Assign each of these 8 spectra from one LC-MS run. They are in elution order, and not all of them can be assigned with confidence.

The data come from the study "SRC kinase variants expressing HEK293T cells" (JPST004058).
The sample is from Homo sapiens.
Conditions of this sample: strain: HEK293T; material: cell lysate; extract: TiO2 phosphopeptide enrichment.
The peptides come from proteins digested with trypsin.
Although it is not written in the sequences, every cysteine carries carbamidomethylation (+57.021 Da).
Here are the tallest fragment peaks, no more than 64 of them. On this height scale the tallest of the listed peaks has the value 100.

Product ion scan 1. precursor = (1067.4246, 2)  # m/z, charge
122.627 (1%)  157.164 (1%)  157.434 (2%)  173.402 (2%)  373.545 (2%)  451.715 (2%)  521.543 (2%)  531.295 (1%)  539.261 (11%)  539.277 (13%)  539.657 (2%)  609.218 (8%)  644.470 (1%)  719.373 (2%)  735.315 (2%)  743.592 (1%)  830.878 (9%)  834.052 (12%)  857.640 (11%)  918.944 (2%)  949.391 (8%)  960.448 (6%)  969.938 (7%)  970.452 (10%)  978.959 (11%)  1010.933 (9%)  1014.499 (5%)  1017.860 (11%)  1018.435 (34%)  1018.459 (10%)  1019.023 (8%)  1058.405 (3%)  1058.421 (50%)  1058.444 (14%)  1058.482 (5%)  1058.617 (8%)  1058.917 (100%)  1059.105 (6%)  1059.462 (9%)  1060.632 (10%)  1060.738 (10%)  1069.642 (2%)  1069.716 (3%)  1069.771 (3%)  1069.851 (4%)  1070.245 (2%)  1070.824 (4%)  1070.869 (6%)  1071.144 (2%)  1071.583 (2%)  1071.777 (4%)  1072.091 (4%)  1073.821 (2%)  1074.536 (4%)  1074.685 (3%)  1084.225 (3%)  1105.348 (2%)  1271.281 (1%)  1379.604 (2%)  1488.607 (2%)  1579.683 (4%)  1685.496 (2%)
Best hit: no reliable match

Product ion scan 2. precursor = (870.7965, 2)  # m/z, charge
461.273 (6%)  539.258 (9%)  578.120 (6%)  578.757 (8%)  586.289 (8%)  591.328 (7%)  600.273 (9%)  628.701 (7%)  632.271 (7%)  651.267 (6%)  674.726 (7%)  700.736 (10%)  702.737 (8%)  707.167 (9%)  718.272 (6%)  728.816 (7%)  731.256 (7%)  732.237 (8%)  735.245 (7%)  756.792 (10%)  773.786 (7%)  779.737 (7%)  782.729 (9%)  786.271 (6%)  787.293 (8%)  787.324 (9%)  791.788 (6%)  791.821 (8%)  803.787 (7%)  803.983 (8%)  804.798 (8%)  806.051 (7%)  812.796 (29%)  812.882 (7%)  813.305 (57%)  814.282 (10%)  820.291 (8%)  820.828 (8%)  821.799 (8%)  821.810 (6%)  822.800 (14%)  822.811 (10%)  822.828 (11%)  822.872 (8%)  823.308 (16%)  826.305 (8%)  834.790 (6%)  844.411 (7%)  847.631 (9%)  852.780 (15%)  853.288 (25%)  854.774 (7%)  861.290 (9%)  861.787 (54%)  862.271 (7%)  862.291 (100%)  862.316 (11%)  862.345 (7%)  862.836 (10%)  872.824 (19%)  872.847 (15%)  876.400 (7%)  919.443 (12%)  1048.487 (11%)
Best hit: no reliable match

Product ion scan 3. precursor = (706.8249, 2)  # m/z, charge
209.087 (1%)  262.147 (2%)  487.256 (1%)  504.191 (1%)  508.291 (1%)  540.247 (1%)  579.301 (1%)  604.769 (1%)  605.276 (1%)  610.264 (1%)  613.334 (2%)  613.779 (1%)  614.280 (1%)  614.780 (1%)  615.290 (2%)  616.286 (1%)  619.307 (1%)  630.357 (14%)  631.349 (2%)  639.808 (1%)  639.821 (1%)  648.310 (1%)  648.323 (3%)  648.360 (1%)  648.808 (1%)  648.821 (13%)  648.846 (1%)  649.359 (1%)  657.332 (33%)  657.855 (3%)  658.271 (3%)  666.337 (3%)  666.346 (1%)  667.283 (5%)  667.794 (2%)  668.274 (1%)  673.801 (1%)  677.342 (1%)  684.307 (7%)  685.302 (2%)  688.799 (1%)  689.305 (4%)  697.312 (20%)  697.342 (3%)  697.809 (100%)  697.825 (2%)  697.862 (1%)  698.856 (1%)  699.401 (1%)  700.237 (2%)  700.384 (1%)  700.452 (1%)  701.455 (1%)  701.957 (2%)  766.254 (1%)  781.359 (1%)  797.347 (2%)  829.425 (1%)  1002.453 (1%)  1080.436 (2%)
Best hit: QGSGRES[Phospho]PSLASR at M+1 (speculative) / YIPKQS[Phospho]FLT[Phospho]R (speculative)
Peak assignments for the first candidate: y2 262.147, y11-H2O²⁺ 604.769, y11-NH3²⁺ 605.276, b12-H2O²⁺ 610.264, y6-NH3 613.334, y11²⁺ 613.779, y11²⁺ M+1 614.280, y11²⁺ M+2 614.780, b6 615.290, y6 630.357, parent-H3PO4²⁺ 657.332, b7-H3PO4 684.307, parent-H2O²⁺ 697.312, parent-NH3²⁺ 697.809, b8-H3PO4 781.359, y7 797.347

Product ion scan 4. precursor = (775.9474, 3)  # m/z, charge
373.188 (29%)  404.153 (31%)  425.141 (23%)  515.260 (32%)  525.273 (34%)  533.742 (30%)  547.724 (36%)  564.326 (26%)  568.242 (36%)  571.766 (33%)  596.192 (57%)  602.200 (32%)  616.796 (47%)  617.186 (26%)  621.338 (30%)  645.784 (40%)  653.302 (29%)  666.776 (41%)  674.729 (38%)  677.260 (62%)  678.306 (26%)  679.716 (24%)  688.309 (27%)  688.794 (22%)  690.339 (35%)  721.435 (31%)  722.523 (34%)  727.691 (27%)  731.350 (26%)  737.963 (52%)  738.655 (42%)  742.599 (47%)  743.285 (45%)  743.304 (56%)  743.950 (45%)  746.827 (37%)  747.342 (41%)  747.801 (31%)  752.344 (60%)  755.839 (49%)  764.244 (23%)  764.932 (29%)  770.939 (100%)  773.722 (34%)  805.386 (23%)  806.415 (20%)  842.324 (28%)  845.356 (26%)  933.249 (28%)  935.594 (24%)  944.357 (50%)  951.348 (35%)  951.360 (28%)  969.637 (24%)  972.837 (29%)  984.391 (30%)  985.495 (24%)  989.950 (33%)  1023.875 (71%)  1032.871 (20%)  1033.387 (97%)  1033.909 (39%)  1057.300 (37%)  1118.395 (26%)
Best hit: no confident match

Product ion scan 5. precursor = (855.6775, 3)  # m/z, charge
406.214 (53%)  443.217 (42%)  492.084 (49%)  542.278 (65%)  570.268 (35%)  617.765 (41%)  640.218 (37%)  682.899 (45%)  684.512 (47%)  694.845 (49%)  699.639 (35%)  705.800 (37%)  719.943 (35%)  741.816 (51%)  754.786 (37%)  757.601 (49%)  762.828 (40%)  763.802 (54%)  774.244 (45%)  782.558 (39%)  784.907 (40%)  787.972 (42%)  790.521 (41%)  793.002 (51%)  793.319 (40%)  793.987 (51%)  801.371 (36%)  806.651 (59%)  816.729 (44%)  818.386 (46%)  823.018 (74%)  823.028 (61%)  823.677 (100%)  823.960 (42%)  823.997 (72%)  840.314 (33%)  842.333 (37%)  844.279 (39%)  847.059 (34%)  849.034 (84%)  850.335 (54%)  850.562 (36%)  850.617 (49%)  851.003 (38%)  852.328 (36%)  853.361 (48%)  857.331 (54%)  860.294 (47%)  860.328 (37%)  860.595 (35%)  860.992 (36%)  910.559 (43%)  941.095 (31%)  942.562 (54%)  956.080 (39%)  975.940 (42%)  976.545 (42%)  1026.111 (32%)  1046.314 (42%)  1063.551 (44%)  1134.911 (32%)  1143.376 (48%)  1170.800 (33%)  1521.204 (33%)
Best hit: no confident match

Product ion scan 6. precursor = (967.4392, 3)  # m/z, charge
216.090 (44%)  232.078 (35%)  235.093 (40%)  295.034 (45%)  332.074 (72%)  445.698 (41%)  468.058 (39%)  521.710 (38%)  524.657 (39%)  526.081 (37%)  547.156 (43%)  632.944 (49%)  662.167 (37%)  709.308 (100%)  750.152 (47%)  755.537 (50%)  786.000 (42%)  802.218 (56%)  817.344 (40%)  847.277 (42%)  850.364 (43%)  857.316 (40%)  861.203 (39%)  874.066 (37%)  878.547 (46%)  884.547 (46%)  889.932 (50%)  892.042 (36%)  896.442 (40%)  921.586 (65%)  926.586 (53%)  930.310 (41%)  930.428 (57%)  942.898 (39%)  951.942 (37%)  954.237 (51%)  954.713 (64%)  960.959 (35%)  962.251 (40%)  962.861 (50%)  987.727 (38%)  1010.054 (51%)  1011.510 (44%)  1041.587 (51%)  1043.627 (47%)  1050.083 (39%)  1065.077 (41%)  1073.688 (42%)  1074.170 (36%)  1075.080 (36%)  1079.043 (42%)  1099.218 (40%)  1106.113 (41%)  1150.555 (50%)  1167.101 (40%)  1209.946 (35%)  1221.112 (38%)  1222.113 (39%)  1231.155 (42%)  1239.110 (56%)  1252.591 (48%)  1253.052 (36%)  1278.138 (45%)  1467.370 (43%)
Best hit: none found

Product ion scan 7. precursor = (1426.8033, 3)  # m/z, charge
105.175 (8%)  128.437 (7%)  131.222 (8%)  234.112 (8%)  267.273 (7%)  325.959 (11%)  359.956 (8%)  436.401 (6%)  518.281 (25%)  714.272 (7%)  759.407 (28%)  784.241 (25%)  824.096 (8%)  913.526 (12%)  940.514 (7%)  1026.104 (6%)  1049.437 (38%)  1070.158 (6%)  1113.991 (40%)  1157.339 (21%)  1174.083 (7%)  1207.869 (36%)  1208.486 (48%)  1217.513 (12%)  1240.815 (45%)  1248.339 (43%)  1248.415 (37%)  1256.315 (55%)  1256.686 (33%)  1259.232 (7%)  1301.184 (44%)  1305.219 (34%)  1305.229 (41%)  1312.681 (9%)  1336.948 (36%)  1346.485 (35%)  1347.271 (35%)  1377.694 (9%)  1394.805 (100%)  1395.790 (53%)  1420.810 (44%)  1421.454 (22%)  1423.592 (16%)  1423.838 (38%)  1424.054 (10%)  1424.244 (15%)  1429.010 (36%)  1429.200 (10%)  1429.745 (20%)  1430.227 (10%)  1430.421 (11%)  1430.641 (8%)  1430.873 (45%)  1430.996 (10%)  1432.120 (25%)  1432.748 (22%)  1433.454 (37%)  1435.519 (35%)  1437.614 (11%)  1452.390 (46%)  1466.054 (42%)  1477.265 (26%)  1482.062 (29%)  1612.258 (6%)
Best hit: none found

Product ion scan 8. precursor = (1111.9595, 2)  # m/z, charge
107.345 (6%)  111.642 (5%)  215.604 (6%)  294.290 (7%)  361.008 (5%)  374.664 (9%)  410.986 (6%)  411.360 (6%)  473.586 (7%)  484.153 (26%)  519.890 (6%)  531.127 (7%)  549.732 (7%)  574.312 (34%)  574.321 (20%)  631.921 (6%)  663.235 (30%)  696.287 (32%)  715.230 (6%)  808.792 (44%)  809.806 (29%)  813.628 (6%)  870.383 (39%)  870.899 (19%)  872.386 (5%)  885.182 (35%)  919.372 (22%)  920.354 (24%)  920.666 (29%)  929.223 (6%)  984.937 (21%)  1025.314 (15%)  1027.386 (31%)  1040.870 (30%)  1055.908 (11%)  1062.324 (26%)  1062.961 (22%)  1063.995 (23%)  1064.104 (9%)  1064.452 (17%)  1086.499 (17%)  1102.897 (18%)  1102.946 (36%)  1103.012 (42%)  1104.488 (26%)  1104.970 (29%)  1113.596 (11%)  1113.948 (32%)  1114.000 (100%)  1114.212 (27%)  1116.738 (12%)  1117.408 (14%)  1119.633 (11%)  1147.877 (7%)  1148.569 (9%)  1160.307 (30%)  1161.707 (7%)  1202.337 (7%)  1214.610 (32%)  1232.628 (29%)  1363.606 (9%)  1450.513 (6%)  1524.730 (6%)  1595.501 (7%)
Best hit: none found